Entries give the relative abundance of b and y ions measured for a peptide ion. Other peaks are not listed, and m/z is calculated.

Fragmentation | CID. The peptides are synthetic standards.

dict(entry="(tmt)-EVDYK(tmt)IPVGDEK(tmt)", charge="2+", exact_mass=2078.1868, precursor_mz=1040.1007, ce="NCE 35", Mz=[359.2128, 376.2757, 458.2812, 505.3183, 573.3082, 603.8604, 620.3453, 672.4186, 677.3668, 701.9210, 730.4317, 736.3715, 753.9503, 776.4351, 787.9451, 811.4637, 852.4664, 860.9979, 873.4879, 986.5720, 1093.6294, 1206.7135, 1303.7662, 1343.8298, 1402.8346, 1506.8932, 1574.8831, 1621.9202, 1703.9257, 1720.9885], i=[80, 110, 40, 450, 350, 70, 30, 20, 170, 30, 20, 60, 709, 20, 210, 80, 70, 190, 999, 160, 430, 589, 20, 50, 60, 340, 330, 30, 40, 20], label=["b1", "y1", "b2", "y2", "b3", "b6++", "y3", "y8++", "y4", "b8++", "b9++", "b4", "y9++", "y5", "b10++", "y10++", "b11++", "y11++", "y6", "y7", "b5", "b6", "b7", "y8", "b8", "y9", "b10", "y10", "b11", "y11"])

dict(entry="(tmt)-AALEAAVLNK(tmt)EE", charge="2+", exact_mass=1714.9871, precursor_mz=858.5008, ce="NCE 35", Mz=[301.2073, 372.2444, 480.7818, 485.3285, 551.8189, 614.3711, 616.3402, 634.3609, 672.8823, 685.4082, 708.4008, 720.4529, 748.4039, 756.4453, 784.9742, 861.4879, 960.5563, 968.5978, 1031.5934, 1082.6407, 1102.6306, 1231.6731, 1344.7572, 1415.7943], i=[190, 350, 20, 290, 20, 659, 30, 220, 100, 10, 30, 400, 480, 999, 739, 220, 420, 340, 390, 130, 549, 370, 250, 210], label=["b1", "b2", "y6++", "b3", "y8++", "b4", "y9++", "y3", "y10++", "b5", "y11++", "b10++", "y4", "b6", "b11++", "y5", "y6", "b8", "y7", "b9", "y8", "y9", "y10", "y11"])

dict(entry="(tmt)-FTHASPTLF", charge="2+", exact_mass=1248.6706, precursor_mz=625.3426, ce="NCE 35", Mz=[279.1703, 343.6948, 377.2386, 387.2108, 435.7372, 477.2708, 486.2610, 542.8030, 564.3028, 615.3452, 686.3823, 772.3988, 773.4144, 971.5148], i=[40, 30, 30, 110, 50, 999, 380, 539, 50, 90, 150, 30, 470, 20], label=["y2", "b4++", "b1", "b5++", "b6++", "y4", "b7++", "b8++", "y5", "b3", "b4", "y7", "b5", "b7"])

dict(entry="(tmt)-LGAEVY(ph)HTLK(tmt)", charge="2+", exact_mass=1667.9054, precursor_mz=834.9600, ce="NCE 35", Mz=[343.2543, 376.2757, 400.2757, 471.3128, 489.3598, 590.4075, 590.7837, 600.3555, 635.3257, 663.8364, 699.4238, 727.4664, 942.4535, 970.4960, 1069.5645, 1079.5125, 1180.5601, 1198.6071, 1269.6442, 1293.6442, 1326.6656], i=[170, 999, 170, 270, 120, 180, 120, 569, 180, 140, 240, 330, 160, 120, 460, 40, 220, 90, 130, 420, 220], label=["b1", "y1", "b2", "b3", "y2", "y3", "b8++", "b4", "y8++", "y9++", "b5", "y4", "b6", "y5", "y6", "b7", "b8", "y7", "y8", "b9", "y9"])

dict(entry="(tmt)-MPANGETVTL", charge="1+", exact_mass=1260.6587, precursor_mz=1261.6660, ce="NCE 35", Mz=[361.2107, 458.2635, 529.3006, 619.3297, 643.3435, 700.3650, 733.3727, 829.4075, 901.4625, 930.4553, 1029.5237, 1130.5713], i=[40, 20, 90, 20, 130, 60, 30, 380, 549, 480, 999, 799], label=["b1", "b2", "b3", "y6", "b4", "b5", "y7", "b6", "y9", "b7", "b8", "b9"])

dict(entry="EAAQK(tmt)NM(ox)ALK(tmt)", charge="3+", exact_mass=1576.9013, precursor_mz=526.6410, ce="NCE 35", Mz=[201.0870, 245.1835, 272.1241, 280.7021, 354.2198, 376.2757, 379.2239, 400.1827, 411.2413, 436.2454, 489.3598, 509.7631, 545.2816, 560.3969, 589.8702, 601.8237, 653.8995, 689.4180, 707.4323, 757.4406, 821.4752, 871.4835], i=[15, 30, 30, 30, 134, 999, 75, 45, 224, 373, 805, 850, 209, 581, 343, 209, 134, 45, 75, 45, 134, 30], label=["b2", "y2++", "b3", "y3++", "y4++", "y1", "b5++", "b4", "y5++", "b6++", "y2", "b7++", "b8++", "y3", "y6++", "b9++", "y7++", "y8++", "y4", "b5", "y5", "b6"])

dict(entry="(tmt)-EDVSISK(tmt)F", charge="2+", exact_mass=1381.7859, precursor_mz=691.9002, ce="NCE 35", Mz=[359.2128, 405.7498, 474.2397, 512.7974, 523.3442, 573.3082, 609.3607, 610.3762, 660.3402, 723.4603, 773.4243, 810.4922, 860.4563, 909.5607, 1024.5876], i=[150, 10, 949, 10, 130, 260, 999, 549, 639, 150, 160, 350, 90, 639, 200], label=["b1", "y5++", "b2", "y7++", "y2", "b3", "b7++", "y3", "b4", "y4", "b5", "y5", "b6", "y6", "y7"])

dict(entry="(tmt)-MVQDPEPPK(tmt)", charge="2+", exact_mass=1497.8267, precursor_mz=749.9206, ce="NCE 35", Mz=[361.2107, 376.2757, 460.2791, 473.3285, 569.8189, 570.3813, 588.3377, 703.3646, 796.4766, 911.5035, 929.4600, 1039.5621, 1138.6306], i=[70, 230, 70, 50, 30, 589, 70, 999, 549, 30, 280, 20, 20], label=["b1", "y1", "b2", "y2", "y8++", "y3", "b3", "b4", "y5", "y6", "b6", "y7", "y8"])

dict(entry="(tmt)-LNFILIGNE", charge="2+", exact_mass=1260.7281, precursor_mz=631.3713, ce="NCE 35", Mz=[262.1034, 319.1248, 343.2543, 432.2089, 545.2930, 604.3656, 658.3770, 717.4497, 830.5338, 943.6178, 1000.6393], i=[69, 276, 34, 241, 344, 207, 34, 344, 758, 999, 138], label=["y2", "y3", "b1", "y4", "y5", "b3", "y6", "b4", "b5", "b6", "b7"])

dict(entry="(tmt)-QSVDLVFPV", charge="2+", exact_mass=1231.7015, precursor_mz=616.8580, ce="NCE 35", Mz=[215.1390, 362.2074, 461.2758, 544.3292, 772.4402, 871.5087, 1018.5771], i=[390, 300, 10, 20, 30, 470, 999], label=["y2", "y3", "y4", "b3", "b5", "b6", "b7"])

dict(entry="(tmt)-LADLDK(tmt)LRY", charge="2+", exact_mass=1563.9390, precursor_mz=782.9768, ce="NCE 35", Mz=[338.1823, 343.2543, 404.7657, 414.2914, 451.2664, 462.2792, 518.8213, 529.3184, 557.8472, 576.3347, 611.8533, 614.3893, 642.4024, 692.4398, 757.4293, 808.5242, 923.5512, 1036.6353, 1114.6873, 1151.6622, 1222.6993, 1227.7712], i=[24, 106, 106, 106, 24, 12, 317, 787, 35, 35, 47, 71, 59, 658, 999, 976, 82, 740, 35, 106, 188, 35], label=["y2", "b1", "y4++", "b2", "y3", "y5++", "y6++", "b3", "b6++", "y7++", "y8++", "b7++", "b4", "b8++", "b5", "y4", "y5", "y6", "b6", "y7", "y8", "b7"])

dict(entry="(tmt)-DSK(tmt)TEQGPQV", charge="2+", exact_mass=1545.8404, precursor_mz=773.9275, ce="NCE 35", Mz=[343.1976, 345.1971, 400.2191, 432.2292, 510.2923, 528.2776, 574.3216, 601.8326, 602.8323, 651.3587, 657.3203, 715.3880, 758.3679, 789.4871, 890.5347, 1019.5773, 1115.6259, 1147.6359, 1202.6578, 1204.6573], i=[70, 210, 40, 20, 250, 70, 490, 20, 290, 160, 70, 999, 50, 50, 50, 240, 30, 210, 240, 190], label=["y3", "b1", "y4", "b2", "b5++", "y5", "b6++", "y9++", "b7++", "b8++", "y6", "b9++", "y7", "b3", "b4", "b5", "y8", "b6", "y9", "b7"])

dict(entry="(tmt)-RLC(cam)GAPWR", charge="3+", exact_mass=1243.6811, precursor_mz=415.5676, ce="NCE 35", Mz=[175.1190, 193.6393, 229.6292, 250.1813, 265.1477, 330.1967, 358.7074, 361.1983, 373.6738, 394.2260, 430.2158, 442.7523, 458.2510, 499.3554, 529.2881, 535.7920, 586.3096, 746.3403, 787.4446, 859.4243], i=[320, 80, 210, 20, 10, 40, 170, 90, 20, 539, 10, 509, 719, 80, 110, 999, 200, 40, 70, 20], label=["y1", "b1++", "y3++", "b2++", "y4++", "b3++", "b4++", "y2", "y6++", "b5++", "y7++", "b6++", "y3", "b2", "y4", "b7++", "y5", "y6", "b5", "y7"])

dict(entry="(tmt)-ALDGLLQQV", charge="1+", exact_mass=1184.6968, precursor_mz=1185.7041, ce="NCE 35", Mz=[414.2914, 529.3184, 586.3398, 699.4238, 772.4199, 812.5079, 885.5040, 940.5665, 1068.6251], i=[80, 849, 180, 599, 70, 679, 40, 899, 999], label=["b2", "b3", "b4", "b5", "y7", "b6", "y8", "b7", "b8"])